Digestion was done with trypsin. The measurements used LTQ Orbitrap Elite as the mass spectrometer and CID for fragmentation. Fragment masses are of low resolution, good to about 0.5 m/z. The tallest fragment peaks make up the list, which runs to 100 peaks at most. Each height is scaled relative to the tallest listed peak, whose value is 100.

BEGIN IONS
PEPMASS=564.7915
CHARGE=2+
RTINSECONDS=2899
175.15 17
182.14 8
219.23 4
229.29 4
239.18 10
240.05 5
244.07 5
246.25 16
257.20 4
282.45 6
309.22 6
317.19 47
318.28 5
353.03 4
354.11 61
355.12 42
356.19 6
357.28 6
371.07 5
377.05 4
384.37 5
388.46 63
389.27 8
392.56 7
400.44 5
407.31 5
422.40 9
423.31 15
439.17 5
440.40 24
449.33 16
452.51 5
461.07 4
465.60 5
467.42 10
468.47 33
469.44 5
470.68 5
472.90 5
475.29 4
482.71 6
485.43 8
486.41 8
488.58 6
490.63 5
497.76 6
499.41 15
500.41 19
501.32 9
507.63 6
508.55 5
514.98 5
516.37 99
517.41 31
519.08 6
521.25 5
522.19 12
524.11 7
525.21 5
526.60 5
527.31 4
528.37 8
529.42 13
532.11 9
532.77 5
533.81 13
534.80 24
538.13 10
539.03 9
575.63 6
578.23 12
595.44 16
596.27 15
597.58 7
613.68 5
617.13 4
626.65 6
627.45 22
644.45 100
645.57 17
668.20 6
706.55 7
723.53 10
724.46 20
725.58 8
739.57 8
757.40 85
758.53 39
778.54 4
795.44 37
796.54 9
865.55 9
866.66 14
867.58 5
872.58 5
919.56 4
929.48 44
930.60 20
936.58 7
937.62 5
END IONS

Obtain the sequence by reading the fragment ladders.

A neutral mass of 1127.568 Da follows from the precursor at m/z 564.7915 with charge 2+.

We read the y series from the C-terminus, starting from water plus a proton (19.018):
y1 175.15: +156.13 = R
y2 246.25: +71.10 = A
y3 317.19: +70.94 = A
y4 388.46: +71.27 = A
y5 516.37: +127.91 = K/Q
y6 644.45: +128.08 = K/Q
y7 757.40: +112.95 = L/I
y8 872.58: +115.18 = D
y9 929.48: +56.90 = G
From: last y ion; to: whole peptide (MH+); difference: 199.10 = a gap consistent with A + K/Q

b-ion series, N-terminus onward, starting at 1.007 (a proton):
b ion 257.20: +256.19 = a mass that would fit K/Q + K/Q
b ion 485.43: +228.23 = a gap consistent with D + L/I, or E + V, or M + P, or N + N

These singly charged ions give only part of the sequence: <gap 199.10>GDL(K/Q)(K/Q)AAAR. I and L are not distinguished.

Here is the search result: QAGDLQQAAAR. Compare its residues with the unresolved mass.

QA weighs 199.096, for the gap of 199.10.
The peptide's calculated mass is 1127.568 Da.

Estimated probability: 99%
Peaks accounted for: 644.45 y6, 516.37 y5, 757.40 y7, 388.46 y4, 354.11 b4-H2O, 317.19 y3, 929.48 y9, 758.53 y7 M+1, 795.44 b8-NH3, 517.41 y5 M+1, 724.46 b7-NH3, 930.60 y9 M+1, 645.57 y6 M+1, 175.15 y1, 246.25 y2, 239.18 b3-H2O, 796.54 b8-NH3 M+1, 865.55 b9-H2O, 485.43 b5, 182.14 b2-H2O, 389.27 y4 M+1, 725.58 b7-NH3 M+1, 936.58 b10-H2O, 937.62 b10-H2O M+1, 872.58 y8, 257.20 b3